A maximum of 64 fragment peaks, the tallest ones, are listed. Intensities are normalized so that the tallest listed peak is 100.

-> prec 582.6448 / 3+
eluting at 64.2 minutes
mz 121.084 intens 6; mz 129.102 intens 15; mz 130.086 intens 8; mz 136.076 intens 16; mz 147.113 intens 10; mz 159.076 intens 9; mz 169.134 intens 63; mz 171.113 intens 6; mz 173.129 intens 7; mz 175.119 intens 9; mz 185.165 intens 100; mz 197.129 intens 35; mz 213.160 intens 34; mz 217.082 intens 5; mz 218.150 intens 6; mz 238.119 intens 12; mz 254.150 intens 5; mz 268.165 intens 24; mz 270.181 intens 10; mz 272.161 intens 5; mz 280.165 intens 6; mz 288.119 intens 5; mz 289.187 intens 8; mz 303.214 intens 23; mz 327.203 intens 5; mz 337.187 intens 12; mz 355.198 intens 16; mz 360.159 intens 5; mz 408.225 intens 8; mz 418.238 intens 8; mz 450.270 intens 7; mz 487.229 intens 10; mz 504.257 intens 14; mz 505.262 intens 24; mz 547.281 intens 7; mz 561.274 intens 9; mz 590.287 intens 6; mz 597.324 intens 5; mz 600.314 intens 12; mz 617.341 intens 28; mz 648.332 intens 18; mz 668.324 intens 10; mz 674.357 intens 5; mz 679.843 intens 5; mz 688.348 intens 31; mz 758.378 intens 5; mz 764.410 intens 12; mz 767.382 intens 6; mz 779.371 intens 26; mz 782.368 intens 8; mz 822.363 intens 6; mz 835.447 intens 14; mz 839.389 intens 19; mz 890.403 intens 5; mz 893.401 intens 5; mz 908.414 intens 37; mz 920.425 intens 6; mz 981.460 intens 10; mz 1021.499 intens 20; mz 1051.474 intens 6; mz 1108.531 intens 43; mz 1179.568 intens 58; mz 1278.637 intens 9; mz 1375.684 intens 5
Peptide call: VLGTPVASIEMTEDRK
Match confidence: 90%
Precursor error: +5.5 ppm
Cleavages seen: 14 of 15
Protein: Multifunctional protein CAD (cad, A0A8C4HKD8)
Protein positions: 508-523
Organism: Dicentrarchus labrax
Observed mass: 1744.913 Da
Order taken from the database: V1-L2
Marked peaks: y1-H2O+ 129.102, y1-NH3+ 130.086, y1+ 147.113, GT internal 159.076, PV-CO internal 169.134, LG internal 171.113, a2+ 185.165, PV internal 197.129, b2+ 213.160, LGT-H2O internal 254.150, PVA internal 268.165, b3+ 270.181, LGT internal 272.161, y2+ 303.214, GTPV internal 355.198, y3+ 418.238, b5-H2O+ 450.270, y4+ 547.281, y10++ 590.287, PVASIE internal 597.324, y5+ 648.332, y12++ 688.348, y14-H2O++ 758.378, y14++ 767.382, y6+ 779.371, y7-H2O+ 890.403, y7+ 908.414, y8+ 1021.499, y9+ 1108.531, y10+ 1179.568, y11+ 1278.637, y12+ 1375.684
Another precursor seems to contribute: KFNNLFAAGNYSEAAK/3 at m/z 582.29, with y2+ 218.150, y3+ 289.187, b4+ 504.257, y5+ 505.262, b5+ 617.341, y6+ 668.324, b6+ 764.410, y7+ 782.368, b7+ 835.447, y8+ 839.389, y10+ 981.460

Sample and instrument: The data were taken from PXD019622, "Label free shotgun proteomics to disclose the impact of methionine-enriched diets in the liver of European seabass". Material from Dicentrarchus labrax was analysed. Experimental condition: material: liver; time: 85 days of feeding. Enzyme used for proteolysis: trypsin. The data come from Q Exactive.